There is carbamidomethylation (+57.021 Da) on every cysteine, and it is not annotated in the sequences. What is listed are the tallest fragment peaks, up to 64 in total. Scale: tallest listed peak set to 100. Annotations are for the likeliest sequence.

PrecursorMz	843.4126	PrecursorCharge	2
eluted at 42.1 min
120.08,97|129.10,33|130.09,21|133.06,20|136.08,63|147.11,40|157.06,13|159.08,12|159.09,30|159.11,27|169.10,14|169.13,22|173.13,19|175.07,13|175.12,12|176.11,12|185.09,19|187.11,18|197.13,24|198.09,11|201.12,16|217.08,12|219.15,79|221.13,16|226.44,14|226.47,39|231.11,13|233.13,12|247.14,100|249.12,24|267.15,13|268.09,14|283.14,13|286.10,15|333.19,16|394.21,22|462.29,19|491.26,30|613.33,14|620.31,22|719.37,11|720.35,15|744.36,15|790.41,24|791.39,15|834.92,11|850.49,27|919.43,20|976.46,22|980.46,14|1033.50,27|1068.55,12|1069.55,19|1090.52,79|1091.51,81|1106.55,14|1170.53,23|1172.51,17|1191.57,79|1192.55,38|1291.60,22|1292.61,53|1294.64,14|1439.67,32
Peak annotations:
147.11  y1+ +K
333.19  y2+ +W
491.26  y4+ +SA
620.31  y5+ +E
719.37  y6+ +V
790.41  y7+ +A
976.46  y9+ +GE
1033.50  y10+ +G
1090.52  y11+ +G
1191.57  y12+ +T
1292.61  y13+ +T
1439.67  y14+ +F
720.35  y14++
247.14  b2+ +VF
394.21  b3+ +F
129.10  y1-H2O+
130.09  y1-NH3+
219.15  a2+
159.08  internal-TG
217.08  internal-ES
221.13  internal-FT-CO
231.11  internal-FT-H2O
249.12  internal-FT
120.08  imm. F
159.09  imm. W
Best match: VFFTTGGGEAVESAWK
Conf.: 99%
Competing matches: -
Elemental formula: C78H112N18O24
Monoisotopic mass: 1684.8097 Da
Precursor error: +0.6 ppm
Intensity explained: 53%
Cleavages seen: 12 of 15
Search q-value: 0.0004
Order taken from the database: V1-F2, G8-E9, S13-A14

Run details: The study examines the function of DivIVA-domain proteins of Mycobacterium smegmatis, here the interaction partners of Msm5083 in lipid biogenesis. Anti-FLAG immunoprecipitates from a strain expressing 3XFLAG-tagged Msm5083 and from a control strain carrying the empty 3XFLAG vector, both grown 12 h, were compared in four biological replicates each. Conditions of this sample: organism: Mycobacterium smegmatis; material: cell lysate immunoprecipitate; treatment: anti-FLAG pull-down; time: 12 h growth. Peptides were generated by digestion with trypsin. Run on orbitrap, fragmented with HCD.